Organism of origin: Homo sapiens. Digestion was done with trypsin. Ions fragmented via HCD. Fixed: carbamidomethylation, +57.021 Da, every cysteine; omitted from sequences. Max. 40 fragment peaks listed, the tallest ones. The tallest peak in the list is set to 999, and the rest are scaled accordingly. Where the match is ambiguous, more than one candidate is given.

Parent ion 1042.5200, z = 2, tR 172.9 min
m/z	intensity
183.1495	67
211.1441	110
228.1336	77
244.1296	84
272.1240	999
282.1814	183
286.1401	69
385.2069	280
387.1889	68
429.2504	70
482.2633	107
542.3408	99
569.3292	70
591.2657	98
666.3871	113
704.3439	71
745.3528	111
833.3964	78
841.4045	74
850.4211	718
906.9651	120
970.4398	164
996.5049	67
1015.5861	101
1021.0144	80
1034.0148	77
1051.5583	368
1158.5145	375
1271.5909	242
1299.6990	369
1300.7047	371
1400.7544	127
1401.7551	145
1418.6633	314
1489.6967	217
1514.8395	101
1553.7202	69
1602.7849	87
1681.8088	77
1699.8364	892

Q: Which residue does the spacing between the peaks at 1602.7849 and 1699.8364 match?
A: For a gap of 97.0515, the match is proline (P), with residue mass 97.0528.

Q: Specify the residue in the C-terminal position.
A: The residue is lysine (K).

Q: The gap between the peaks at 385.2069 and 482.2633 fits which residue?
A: The spacing of 97.0564 matches proline (P), whose residue mass is 97.0528.

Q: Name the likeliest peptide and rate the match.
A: {"[Carbamyl]-EVLPLAFLGMHEIADEEK": 0.99}

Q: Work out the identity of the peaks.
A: 272.1240 is b2, 1699.8364 is y15, 850.4211 is y15^2, 1158.5145 is y10, 1418.6633 is y12, 385.2069 is b3, 1271.5909 is y11, 1489.6967 is y13, 282.1814 is int(PLA), 970.4398 is y8, 906.9651 is y16^2, 666.3871 is b6, 745.3528 is y13^2, 211.1441 is int(LP), 482.2633 is b4, 591.2657 is y5, 1602.7849 is y14, 244.1296 is a2, 833.3964 is y7, 1034.0148 is prec-NH3^2, 1681.8088 is y15-H2O, 841.4045 is y15-H2O^2, 704.3439 is y6, 429.2504 is int(PLAF), 387.1889 is y3-H2O, 183.1495 is int(LP-CO)

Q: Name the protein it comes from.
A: Proteasome adapter and scaffold protein ECM29 (ECPAS, Q5VYK3), residues 1480 to 1497.

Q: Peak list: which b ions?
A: b2, b3, b4 and b6.